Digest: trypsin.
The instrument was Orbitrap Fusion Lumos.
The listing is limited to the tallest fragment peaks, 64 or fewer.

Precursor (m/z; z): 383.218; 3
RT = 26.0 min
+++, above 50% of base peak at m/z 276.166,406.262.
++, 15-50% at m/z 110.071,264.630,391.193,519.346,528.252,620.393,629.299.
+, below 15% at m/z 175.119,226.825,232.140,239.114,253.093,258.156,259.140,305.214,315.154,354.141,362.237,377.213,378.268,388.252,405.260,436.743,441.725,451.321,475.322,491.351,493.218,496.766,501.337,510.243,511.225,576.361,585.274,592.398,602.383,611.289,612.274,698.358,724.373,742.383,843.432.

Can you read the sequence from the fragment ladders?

A precursor at m/z 383.218 with charge 3+ means a neutral mass of 1146.632 Da.

Series: y; read from: C-terminus; start: water plus a proton (19.018):
y1 175.119: +156.101 = R
y2 276.166: +101.047 = T
y3 391.193: +115.027 = D
y4 528.252: +137.059 = H
y5 629.299: +101.047 = T
y6 742.383: +113.084 = L/I
From the last y ion up to MH+: 405.26 = T with the terminal +304.21

b ladder, read from the N-terminal end, beginning with a proton (1.007):
b1 406.262: +405.255 = T with the terminal +304.21
b2 519.346: +113.084 = L/I
b3 620.393: +101.047 = T

The spectrum is assigned to (tmtpro)-TLTHDTR, calculated mass 1146.632 Da. The steps do not tell L from I, so the letters chosen there are not shown by the ladders.

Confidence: almost certain
Assignments: imm(H) 110.071 | y1 175.119 | int(TH) 239.114 | int(HD) 253.093 | y2-H2O 258.156 | y2-NH3 259.140 | y4++ 264.630 | y2 276.166 | cleaved tag 305.214 | y5++ 315.154 | int(THD) 354.141 | prec-H2O+++ 377.213 | a1 378.268 | y3 391.193 | b1 406.262 | b5++ 436.743 | a2 491.351 | b2-H2O 501.337 | y4-H2O 510.243 | y4-NH3 511.225 | b2 519.346 | y4 528.252 | a3 592.398 | b3-H2O 602.383 | y5-H2O 611.289 | y5-NH3 612.274 | b3 620.393 | y5 629.299 | y6-H2O 724.373 | y6 742.383